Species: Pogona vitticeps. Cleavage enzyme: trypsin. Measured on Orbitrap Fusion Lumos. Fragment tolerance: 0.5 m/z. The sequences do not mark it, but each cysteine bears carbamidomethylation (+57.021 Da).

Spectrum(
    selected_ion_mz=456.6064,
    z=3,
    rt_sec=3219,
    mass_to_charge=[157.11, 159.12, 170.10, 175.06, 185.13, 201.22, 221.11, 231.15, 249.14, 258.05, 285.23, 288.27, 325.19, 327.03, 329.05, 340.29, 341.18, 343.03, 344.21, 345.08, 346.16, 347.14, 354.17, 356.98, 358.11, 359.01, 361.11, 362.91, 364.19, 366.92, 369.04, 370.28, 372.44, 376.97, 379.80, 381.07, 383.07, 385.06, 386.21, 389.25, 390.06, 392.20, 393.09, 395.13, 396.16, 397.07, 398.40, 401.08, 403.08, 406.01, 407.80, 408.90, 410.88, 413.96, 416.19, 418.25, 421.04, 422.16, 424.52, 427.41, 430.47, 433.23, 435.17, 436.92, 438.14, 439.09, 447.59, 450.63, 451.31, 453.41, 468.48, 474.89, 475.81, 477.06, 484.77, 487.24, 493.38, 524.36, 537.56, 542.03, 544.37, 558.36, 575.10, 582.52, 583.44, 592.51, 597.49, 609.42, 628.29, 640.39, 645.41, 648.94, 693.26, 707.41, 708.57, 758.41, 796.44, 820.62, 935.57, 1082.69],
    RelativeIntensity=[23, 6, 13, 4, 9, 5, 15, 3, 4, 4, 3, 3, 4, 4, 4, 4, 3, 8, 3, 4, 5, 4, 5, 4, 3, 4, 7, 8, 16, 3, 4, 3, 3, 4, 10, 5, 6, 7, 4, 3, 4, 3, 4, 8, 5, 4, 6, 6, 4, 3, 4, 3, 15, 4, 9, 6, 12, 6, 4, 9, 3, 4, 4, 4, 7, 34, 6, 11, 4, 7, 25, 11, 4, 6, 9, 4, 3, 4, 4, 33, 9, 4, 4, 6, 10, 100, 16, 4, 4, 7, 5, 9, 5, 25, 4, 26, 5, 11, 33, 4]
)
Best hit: ALTFDIYKKLR
Probability correct: 0.99
PTMs: none | Molecular formula: C65H106N16O16 | Theoretical neutral mass: 1366.7973 Da | Mass error: +0.1 ppm | Share of listed intensity explained: 43% | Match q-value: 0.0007 | From protein: Creatine kinase M-type (CKM, A0A6J0T6F6) | Position in protein: 33-43 | Species: Pogona vitticeps | Residues whose order the peaks leave open: none
Identified fragments: 175.06 y1, 288.27 y2, 416.19 y3, 544.37 y4, 707.41 y5, 820.62 y6, 410.88 y6++, 935.57 y7, 468.48 y7++, 1082.69 y8, 542.03 y8++, 592.51 y9++, 648.94 y10++, 185.13 b2, 433.23 b4, 597.49 b10++, 583.44 y9-H2O++, 157.11 a2 or y1-H2O, 450.63 precursor-H2O+++, 708.57 y5 13C